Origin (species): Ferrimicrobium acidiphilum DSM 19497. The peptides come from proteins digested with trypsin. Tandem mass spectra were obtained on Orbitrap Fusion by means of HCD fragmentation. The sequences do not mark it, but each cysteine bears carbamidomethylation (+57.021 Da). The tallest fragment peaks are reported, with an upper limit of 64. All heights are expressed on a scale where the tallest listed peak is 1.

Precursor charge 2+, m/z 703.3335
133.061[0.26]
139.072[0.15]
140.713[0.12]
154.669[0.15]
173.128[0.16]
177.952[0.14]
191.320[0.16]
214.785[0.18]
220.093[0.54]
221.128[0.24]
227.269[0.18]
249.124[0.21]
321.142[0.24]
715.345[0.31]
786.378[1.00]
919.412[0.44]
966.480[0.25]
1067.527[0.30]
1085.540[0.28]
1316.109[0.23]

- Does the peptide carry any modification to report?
  No, none.

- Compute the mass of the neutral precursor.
  A neutral mass of 1404.652 Da follows from (m/z − 1.00728) × 2.

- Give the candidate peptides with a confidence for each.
  TFITHDAPTTTSN
Assignment confidence: 0.99

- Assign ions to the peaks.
  133.061 is y1, 220.093 is y2, 221.128 is a2, 249.124 is b2, 321.142 is y3, 715.345 is b6, 786.378 is b7, 966.480 is b9-H2O, 1067.527 is b10-H2O, 1085.540 is b10

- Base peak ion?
  m/z 786.378 is labelled b7, which refers to the first 7 residues (TFITHDA), charge 1+.

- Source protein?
  FeS cluster assembly protein SufD (sufD, A0A0D8FYZ7), residues 265 to 277.

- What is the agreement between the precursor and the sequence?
  The error is +0.2 ppm relative to the theoretical m/z of 703.3333.

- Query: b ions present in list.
  b2, b6, b7 and b10.